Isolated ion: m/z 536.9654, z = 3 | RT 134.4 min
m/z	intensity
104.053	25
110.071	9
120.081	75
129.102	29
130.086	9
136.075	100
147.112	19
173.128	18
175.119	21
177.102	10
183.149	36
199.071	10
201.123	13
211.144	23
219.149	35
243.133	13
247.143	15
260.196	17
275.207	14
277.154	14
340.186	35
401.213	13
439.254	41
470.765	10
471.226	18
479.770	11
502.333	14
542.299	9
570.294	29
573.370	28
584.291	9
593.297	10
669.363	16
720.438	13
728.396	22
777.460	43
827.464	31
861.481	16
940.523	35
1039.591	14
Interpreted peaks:
104.053: Imm-M
120.081: Imm-F
129.102: y1-18
130.086: y1-17
136.075: Imm-Y
147.112: y1
183.149: internal PL-28
211.144: internal PL
243.133: internal LE
275.207: y2
340.186: internal PLE
439.254: internal PLEV
470.765: y8^2
471.226: b4
502.333: y4
542.299: a5
570.294: b5
573.370: y5
669.363: b6
720.438: y6
777.460: y7
940.523: y8
1039.591: y9
Peptide: MPLEVVYGFANLKK, probability 50%; or MPIEVVYGFANLKK, probability 50%
The I/L forms fit the peaks equally well.

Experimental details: Sample conditions: organism: microbial mat metagenome (Epsilon- and Gammaproteobacteria); material: filamentous microbial biofilm; setting: shallow-water marine gas vent, about 3 m depth; extract: total protein, Laemmli buffer and urea, in-gel trypsin digest; method: label-free nanoLC-MS/MS, C18, Q Exactive HF, data-dependent acquisition. Digestion of the proteins employed trypsin.